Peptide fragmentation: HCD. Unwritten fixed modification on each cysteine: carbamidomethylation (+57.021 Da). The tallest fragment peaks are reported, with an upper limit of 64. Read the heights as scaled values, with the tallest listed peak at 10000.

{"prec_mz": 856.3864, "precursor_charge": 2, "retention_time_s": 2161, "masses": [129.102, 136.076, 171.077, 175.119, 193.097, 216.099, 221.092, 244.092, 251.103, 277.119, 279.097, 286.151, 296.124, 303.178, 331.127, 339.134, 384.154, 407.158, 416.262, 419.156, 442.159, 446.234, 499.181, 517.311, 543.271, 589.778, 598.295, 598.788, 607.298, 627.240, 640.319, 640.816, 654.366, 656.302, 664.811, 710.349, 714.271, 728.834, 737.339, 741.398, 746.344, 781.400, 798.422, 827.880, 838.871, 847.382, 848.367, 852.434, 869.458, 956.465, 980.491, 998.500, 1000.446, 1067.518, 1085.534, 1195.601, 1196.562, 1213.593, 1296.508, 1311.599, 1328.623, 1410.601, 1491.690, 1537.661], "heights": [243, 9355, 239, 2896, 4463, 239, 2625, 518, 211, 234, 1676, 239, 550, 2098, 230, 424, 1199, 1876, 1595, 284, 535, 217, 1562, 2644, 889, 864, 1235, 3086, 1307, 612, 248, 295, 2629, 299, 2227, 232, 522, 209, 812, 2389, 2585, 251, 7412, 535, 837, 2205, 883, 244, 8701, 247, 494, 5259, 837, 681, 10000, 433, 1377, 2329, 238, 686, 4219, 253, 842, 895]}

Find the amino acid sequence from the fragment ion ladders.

The 2+ precursor at m/z 856.3864 corresponds to a neutral mass of 1710.758 Da.

Start at 19.018 (water plus a proton) and follow the y series from the C-terminus:
y1 175.119: +156.101 = R
y2 303.178: +128.059 = Q
y3 416.262: +113.084 = L/I
y4 517.311: +101.049 = T
y5 654.366: +137.055 = H
y6 741.398: +87.032 = S
y7 798.422: +57.024 = G
y8 869.458: +71.036 = A
y9 998.500: +129.042 = E
y10 1085.534: +87.034 = S
y11 1213.593: +128.059 = Q
y12 1328.623: +115.030 = perhaps D
y13 1491.690: +163.067 = Y
Going from the last y ion to the whole peptide (MH+): 220.08 = a gap, perhaps G + Y

b ladder from the N-terminus, baseline proton = 1.007:
b2 221.092: +220.085 = a gap, perhaps G + Y
b3 384.154: +163.062 = Y
b4 499.181: +115.027 = perhaps D
b5 627.240: +128.059 = Q
b6 714.271: +87.031 = S
b? 1296.508: +582.237 = a gap of unknown composition
b? 1537.661: +241.153 = a gap, perhaps L/I + Q
Final b -> MH+ less water: 156.09 = R

That gives [gap 220.085]Y[gap 115.027]QSEAGSHTLQR; these steps do not settle the rest. L = Leu or Ile.

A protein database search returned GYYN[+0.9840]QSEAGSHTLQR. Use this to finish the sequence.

220.085: GY, 220.085 by calculation
115.027: N[+0.9840], 115.027 by calculation
Whole peptide: calculated 1710.760 Da, measured 1710.758.

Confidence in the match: near certain
Peak annotations:
175.119,y1
303.178,y2
416.262,y3
517.311,y4
654.366,y5
741.398,y6
798.422,y7
869.458,y8
998.500,y9
1085.534,y10
543.271,y10^2
1213.593,y11
607.298,y11^2
1328.623,y12
664.811,y12^2
1491.690,y13
746.344,y13^2
827.880,y14^2
221.092,b2
384.154,b3
499.181,b4
627.240,b5
714.271,b6
1296.508,b12
1537.661,b14
286.151,y2-NH3
781.400,y7-NH3
852.434,y8-NH3
980.491,y9-H2O
1067.518,y10-H2O
1196.562,y11-NH3
598.295,y11-H2O^2
598.788,y11-NH3^2
1311.599,y12-NH3
656.302,y12-NH3^2
737.339,y13-H2O^2
193.097,a2
847.382,p-H2O^2
216.099,internal QS
244.092,internal N[+0.9840]Q
251.103,internal YN[+0.9840]-CO
279.097,internal YN[+0.9840]
331.127,internal N[+0.9840]QS
407.158,internal YN[+0.9840]Q
442.159,internal YYN[+0.9840]
136.076,imm. Y